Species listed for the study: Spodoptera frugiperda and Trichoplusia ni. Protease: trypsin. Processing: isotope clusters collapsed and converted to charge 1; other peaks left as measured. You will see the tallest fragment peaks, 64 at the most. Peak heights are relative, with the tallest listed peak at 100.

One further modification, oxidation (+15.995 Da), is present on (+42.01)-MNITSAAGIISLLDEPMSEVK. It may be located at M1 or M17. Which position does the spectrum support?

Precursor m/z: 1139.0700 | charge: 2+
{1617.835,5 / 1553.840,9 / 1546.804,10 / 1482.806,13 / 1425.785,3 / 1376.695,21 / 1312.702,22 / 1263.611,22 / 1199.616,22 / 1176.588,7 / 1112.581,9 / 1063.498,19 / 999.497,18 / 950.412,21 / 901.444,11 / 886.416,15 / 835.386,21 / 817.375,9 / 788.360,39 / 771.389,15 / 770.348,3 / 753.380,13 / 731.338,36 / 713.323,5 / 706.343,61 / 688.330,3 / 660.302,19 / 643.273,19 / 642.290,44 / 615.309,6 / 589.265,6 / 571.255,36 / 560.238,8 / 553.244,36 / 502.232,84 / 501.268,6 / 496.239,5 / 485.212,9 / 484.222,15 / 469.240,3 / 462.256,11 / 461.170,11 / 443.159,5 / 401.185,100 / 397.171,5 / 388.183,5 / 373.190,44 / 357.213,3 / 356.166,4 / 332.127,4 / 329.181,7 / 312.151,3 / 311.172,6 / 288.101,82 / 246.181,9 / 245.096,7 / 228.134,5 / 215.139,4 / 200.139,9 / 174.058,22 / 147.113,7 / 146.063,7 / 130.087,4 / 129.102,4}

With the modification at M17, the peptide reads (+42.01)-MNITSAAGIISLLDEPM(+15.99)SEVK. b2 at 288.101, b3 at 401.185 and b4 at 502.232 will fit M17 but will not fit M1.

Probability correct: 99%
Explained peaks:
  129.102 y1-18
  130.087 y1-17
  146.063 a1
  147.113 y1
  174.058 b1
  200.139 int(NI-28)
  215.139 int(IT)
  228.134 int(NI)
  245.096 int(PM(+15.99))
  246.181 y2
  288.101 b2
  311.172 int(NIT-18)
  329.181 int(NIT)
  332.127 int(PM(+15.99)S)
  357.213 y3-18
  373.190 a3
  401.185 b3
  461.170 int(EPM(+15.99)S)
  462.256 y4
  484.222 b4-18
  502.232 b4
  560.238 int(PM(+15.99)SEV)
  571.255 b5-18
  589.265 b5
  642.290 b6-18
  643.273 b6-17
  660.302 b6
  688.330 y6-18
  706.343 y6
  713.323 b7-18
  731.338 b7
  770.348 b8-18
  771.389 y7-64
  788.360 b8
  817.375 y7-18
  835.386 y7
  886.416 y8-64
  901.444 b9
  950.412 y8
  999.497 y9-64
  1063.498 y9
  1112.581 y10-64
  1176.588 y10
  1199.616 y11-64
  1263.611 y11
  1312.702 y12-64
  1376.695 y12
  1425.785 y13-64
  1482.806 y14-64
  1546.804 y14
  1553.840 y15-64
  1617.835 y15